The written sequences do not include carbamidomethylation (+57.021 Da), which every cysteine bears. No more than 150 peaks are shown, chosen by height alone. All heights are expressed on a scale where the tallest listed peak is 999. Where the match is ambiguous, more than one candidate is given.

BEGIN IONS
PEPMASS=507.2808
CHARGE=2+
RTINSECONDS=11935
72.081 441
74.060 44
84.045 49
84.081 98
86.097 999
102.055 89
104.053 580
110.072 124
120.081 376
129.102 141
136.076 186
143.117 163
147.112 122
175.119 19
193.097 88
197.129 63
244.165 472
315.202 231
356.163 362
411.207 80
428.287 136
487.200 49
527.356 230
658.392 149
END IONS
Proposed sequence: (-17.03)-QLMMVIAPK
Match probability: 99%
Other contenders: nothing close
Mods: cyclisation to pyroglutamate on the N-terminus | Cleavages seen: 6 of 8 | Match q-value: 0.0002 | Protein match: Translation initiation factor IF-3 (infC, Q88K26) | Location: 172-180 | Species: Pseudomonas putida
Marked peaks:
mz,ion
147.112,y1
244.165,y2
315.202,y3
428.287,y4
527.356,y5
658.392,y6
356.163,b3
487.200,b4
129.102,y1-H2O
84.045,a1
197.129,a2
72.081,imm. V
84.081,imm. K-NH3
86.097,imm. L/I
104.053,imm. M

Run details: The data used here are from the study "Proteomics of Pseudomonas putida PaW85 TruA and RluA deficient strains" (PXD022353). Origin (species): Pseudomonas putida KT2440. Sample conditions: strain: PaW85 (KT2440 isogenic); material: whole cells; genotype: rluA deletion; medium: M9 glucose + casamino acids; time: mid-log phase. The peptides result from digestion with trypsin. Data acquired on LTQ Orbitrap XL.